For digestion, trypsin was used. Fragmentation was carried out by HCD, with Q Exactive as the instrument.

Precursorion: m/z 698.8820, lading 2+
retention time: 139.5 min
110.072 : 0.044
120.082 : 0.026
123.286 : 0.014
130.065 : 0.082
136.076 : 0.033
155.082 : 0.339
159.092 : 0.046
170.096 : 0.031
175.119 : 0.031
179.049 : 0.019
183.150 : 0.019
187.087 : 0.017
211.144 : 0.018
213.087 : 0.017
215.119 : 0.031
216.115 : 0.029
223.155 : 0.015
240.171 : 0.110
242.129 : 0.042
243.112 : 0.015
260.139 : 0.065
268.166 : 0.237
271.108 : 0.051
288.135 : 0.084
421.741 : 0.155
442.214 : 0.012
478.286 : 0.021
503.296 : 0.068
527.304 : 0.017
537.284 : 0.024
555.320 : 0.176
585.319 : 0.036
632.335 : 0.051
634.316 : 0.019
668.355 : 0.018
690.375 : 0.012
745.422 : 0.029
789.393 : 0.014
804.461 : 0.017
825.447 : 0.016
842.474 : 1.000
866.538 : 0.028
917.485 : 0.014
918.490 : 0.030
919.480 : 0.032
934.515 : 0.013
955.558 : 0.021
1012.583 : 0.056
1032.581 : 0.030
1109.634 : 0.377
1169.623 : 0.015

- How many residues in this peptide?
  The peptide is 13 residues long.

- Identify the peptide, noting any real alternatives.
  WTPGIPLEGAVTR
Certainty: near certain
Alternative assignments: n/a

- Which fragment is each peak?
  175.119 y1
503.296 y5
632.335 y6
745.422 y7
842.474 y8
421.741 y8 2+
955.558 y9
478.286 y9 2+
1012.583 y10
1109.634 y11
555.320 y11 2+
288.135 b2
442.214 b4
825.447 y8-NH3
537.284 b5-H2O
260.139 a2
690.375 precursor-NH3 2+
155.082 internal PG
183.150 internal IP-CO
211.144 internal IP
268.166 internal PGI
159.092 W immonium

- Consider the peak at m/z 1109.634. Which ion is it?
  mz=1109.634; ion=y11; description=the last 11 residues (PGIPLEGAVTR), charge 1+

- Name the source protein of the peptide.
  Uncharacterized protein (A0A8V0XSC3, Gallus gallus), residues 211 to 223 (not unique: other genes encoding it, 13).